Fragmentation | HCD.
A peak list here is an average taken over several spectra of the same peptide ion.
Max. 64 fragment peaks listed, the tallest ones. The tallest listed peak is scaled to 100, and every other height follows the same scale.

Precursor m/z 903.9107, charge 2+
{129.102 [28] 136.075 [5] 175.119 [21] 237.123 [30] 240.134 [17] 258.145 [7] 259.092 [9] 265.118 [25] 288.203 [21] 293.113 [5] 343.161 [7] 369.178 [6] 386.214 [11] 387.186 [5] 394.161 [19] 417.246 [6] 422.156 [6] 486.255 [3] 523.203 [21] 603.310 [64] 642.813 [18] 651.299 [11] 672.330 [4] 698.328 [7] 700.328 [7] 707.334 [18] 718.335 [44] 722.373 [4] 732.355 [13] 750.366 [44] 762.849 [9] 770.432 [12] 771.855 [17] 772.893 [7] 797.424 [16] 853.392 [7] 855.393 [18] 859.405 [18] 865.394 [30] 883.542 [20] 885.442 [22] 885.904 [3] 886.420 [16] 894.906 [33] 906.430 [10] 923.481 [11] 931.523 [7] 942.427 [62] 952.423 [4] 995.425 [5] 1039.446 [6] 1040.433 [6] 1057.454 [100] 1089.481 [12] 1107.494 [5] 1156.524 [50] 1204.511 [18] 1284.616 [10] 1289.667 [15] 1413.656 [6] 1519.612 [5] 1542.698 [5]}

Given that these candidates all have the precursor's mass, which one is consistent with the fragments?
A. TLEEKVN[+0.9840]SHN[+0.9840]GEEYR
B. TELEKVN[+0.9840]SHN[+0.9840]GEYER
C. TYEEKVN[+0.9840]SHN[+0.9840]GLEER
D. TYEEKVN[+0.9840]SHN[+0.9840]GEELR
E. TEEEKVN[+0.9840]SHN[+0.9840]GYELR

Option D. b and y ions matched in the spectrum: 2 for A, 2 for B, 23 for C, 26 for D and 5 for E.

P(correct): 99%
Identified fragments:
ion	m/z
immonium Y	136.075
y1	175.119
a2	237.123
internal EK-H2O	240.134
internal EK	258.145
internal EE	259.092
b2	265.118
y2	288.203
internal YE	293.113
internal EEK-H2O	369.178
internal EEK	387.186
b3	394.161
y3	417.246
internal YEE	422.156
internal EEKV	486.255
b4	523.203
y5	603.310
y11^2	642.813
b5	651.299
y12-H2O^2	698.328
y6-H2O	700.328
y12^2	707.334
y6	718.335
a6	722.373
b6-H2O	732.355
b6	750.366
y13-H2O^2	762.849
y13^2	771.855
y14^2	853.392
y7	855.393
b7	865.394
precursor-H2O^2	894.906
y8	942.427
b8	952.423
y9-H2O	1039.446
y9-NH3	1040.433
y9	1057.454
b9	1089.481
y10	1156.524
b10	1204.511
y11	1284.616
y12	1413.656
b13	1519.612
y13	1542.698